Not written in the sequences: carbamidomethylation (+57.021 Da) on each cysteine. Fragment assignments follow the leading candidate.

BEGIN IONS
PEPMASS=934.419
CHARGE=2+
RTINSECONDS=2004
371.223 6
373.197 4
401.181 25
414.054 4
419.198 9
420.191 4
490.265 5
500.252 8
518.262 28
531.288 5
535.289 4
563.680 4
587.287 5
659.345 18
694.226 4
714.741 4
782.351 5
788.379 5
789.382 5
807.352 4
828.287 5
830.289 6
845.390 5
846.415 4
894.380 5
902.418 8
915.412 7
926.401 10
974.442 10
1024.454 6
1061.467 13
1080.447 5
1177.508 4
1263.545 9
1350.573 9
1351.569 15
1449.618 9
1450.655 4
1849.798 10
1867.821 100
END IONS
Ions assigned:
| m/z | ion |
|---|---|
| 1867.821 | precursor |
| 518.262 | b5 |
| 401.181 | b4-H2O |
| 659.345 | y5 |
| 1061.467 | y9 |
| 974.442 | y8 |
| 1263.545 | y11 |
| 419.198 | b4 |
| 1449.618 | y13 |
| 1350.573 | y12 |
| 902.418 | precursor-CH4SO++ |
| 500.252 | b5-H2O |
| 490.265 | a5 |
| 587.287 | b6-H2O |
| 531.288 | y4 |
| 894.380 | b9 |
| 788.379 | y6 |
| 1080.447 | b11 |
| 807.352 | b8 |
Proposed sequence: AM[Oxidation]SLVSSDSEGEQNELR
Confidence: 99%
Mods: oxidation on M2; Explained intensity: 70%; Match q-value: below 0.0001; Neutral mass: 1866.823 Da; Residues the ladder does not order: A1-L4, S7-D8, E10-G11, N14-R17

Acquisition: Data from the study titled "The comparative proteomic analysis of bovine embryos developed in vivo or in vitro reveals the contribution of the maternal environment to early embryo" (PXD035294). Organism: Bos taurus. Proteolysis was carried out with trypsin. Analysis was carried out on timsTOF.